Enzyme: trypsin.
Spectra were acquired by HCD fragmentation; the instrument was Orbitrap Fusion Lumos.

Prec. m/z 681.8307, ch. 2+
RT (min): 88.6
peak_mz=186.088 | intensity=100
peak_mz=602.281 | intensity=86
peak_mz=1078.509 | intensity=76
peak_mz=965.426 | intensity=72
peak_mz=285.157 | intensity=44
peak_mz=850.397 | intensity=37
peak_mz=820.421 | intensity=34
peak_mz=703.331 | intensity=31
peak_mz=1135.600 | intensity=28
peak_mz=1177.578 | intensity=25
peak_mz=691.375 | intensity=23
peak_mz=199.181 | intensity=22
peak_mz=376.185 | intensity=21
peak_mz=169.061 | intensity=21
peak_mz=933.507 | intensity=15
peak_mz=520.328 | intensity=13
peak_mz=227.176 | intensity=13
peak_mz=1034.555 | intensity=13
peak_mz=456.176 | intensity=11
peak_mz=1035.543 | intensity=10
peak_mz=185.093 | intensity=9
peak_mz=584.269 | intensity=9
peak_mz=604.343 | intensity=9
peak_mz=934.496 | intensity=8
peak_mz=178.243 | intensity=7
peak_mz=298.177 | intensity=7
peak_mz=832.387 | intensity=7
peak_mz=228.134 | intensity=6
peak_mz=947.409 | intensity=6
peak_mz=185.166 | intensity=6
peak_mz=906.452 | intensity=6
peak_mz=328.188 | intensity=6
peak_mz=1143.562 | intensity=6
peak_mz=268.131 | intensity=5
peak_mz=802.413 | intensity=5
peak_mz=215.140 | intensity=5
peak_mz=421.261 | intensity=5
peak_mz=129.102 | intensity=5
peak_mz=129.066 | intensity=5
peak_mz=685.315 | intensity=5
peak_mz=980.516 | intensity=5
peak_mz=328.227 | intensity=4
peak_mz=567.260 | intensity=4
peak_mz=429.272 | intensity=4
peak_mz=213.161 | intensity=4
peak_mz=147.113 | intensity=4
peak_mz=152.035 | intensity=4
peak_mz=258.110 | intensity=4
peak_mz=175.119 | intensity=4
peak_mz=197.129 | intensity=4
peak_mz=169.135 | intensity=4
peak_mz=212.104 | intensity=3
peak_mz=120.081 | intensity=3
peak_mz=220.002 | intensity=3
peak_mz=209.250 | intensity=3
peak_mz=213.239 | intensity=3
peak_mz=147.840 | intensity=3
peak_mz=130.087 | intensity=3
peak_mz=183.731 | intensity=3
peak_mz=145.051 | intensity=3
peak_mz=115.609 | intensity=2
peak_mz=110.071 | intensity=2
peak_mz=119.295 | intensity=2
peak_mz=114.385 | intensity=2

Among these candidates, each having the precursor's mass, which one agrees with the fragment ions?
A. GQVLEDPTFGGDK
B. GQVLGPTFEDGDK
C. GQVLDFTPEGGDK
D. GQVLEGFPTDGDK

Choice C (GQVLDFTPEGGDK). Matches (b and y ions) = 7 for A, 6 for B, 10 for C and 6 for D.

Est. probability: 0.99
Fragment matches: y1 at 147.113, y4 at 376.185, y6 at 602.281, y7 at 703.331, y8 at 850.397, y9 at 965.426, y10 at 1078.509, y11 at 1177.578, b2 at 186.088, b3 at 285.157, y1-H2O at 129.102, y1-NH3 at 130.087, y6-H2O at 584.269, y7-H2O at 685.315, y8-H2O at 832.387, y9-H2O at 947.409, b2-NH3 at 169.061, b3-NH3 at 268.131, internal VL-CO at 185.166, internal VL at 213.161, internal QV at 228.134, internal VLD at 328.188, internal PEGGD at 456.176, immonium F at 120.081